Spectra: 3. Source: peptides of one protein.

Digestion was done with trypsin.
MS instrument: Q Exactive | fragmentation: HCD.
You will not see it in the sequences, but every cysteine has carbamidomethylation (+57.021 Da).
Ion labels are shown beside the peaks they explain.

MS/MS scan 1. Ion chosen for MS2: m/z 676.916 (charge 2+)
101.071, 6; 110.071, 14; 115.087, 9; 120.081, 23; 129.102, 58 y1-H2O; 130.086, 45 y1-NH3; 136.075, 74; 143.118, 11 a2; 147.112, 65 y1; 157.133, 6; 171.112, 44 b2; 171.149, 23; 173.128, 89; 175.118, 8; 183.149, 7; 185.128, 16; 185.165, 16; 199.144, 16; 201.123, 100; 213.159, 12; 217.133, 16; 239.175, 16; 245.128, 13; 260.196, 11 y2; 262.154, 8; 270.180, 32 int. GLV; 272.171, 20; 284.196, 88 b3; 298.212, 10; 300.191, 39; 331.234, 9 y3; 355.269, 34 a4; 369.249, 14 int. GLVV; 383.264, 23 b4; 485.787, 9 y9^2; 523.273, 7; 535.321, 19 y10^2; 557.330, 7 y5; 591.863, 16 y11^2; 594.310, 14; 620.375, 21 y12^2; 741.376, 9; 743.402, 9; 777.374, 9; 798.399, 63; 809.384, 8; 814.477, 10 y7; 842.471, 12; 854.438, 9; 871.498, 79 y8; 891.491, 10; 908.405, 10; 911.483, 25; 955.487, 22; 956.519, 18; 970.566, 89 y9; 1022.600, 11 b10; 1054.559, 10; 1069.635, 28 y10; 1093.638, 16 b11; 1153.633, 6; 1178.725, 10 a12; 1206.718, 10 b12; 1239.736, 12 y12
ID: IGLVVGTRPEAIK
P(correct): 0.99

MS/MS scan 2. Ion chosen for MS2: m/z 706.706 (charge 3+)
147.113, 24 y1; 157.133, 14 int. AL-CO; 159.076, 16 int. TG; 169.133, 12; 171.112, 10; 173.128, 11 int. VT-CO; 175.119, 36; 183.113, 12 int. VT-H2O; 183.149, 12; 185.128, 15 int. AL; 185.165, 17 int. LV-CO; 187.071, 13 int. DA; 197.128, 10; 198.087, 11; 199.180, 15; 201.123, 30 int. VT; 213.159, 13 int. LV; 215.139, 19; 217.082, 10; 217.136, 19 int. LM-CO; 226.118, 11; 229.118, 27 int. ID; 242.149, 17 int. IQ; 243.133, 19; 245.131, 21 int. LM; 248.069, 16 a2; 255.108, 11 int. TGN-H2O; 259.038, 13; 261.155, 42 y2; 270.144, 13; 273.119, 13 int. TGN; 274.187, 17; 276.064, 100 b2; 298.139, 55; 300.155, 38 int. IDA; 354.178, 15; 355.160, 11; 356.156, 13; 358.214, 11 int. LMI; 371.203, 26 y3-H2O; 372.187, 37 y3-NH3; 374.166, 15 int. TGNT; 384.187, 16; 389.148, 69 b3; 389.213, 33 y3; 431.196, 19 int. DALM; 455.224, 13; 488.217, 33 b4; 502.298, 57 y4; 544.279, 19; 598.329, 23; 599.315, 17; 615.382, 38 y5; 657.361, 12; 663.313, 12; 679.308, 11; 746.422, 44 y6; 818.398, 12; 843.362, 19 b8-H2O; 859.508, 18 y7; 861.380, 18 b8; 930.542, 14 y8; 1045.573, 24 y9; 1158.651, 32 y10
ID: DCLVTGNTVIDALMIIQNK
P(correct): 0.99

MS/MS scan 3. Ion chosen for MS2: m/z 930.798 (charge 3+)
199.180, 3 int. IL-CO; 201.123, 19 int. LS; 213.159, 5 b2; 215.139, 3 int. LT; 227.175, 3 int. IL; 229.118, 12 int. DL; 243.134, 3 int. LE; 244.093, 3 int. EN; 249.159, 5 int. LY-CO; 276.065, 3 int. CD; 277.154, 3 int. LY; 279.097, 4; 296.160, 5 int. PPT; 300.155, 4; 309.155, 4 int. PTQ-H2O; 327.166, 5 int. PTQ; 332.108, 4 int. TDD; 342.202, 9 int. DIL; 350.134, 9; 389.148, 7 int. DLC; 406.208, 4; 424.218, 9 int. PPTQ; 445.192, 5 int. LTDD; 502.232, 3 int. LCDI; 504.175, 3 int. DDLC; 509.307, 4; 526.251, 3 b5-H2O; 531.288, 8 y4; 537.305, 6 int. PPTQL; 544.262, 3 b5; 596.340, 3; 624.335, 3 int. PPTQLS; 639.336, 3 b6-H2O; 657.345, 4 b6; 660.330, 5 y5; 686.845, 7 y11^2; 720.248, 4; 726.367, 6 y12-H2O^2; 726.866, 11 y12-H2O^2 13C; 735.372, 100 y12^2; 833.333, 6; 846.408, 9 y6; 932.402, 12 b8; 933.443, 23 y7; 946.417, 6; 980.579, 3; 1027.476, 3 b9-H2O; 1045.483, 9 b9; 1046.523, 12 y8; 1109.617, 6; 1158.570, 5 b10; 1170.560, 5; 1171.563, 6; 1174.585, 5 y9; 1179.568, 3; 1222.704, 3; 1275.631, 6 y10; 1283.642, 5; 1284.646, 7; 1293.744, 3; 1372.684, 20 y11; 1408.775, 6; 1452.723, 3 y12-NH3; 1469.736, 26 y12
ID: VLTDDLCDILYPPTQLSWENLER
P(correct): 0.99

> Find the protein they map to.
UDP-N-acetylglucosamine 2-epimerase (non-hydrolyzing) (COPRO5265_0718, B5Y8G9, Coprothermobacter proteolyticus).

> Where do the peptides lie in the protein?
IGLVVGTRPEAIK (8-20), VLTDDLCDILYPPTQLSWENLER (139-161), DCLVTGNTVIDALMIIQNK (168-186).

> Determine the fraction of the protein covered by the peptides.
A total of 55 of 376 residues (15%).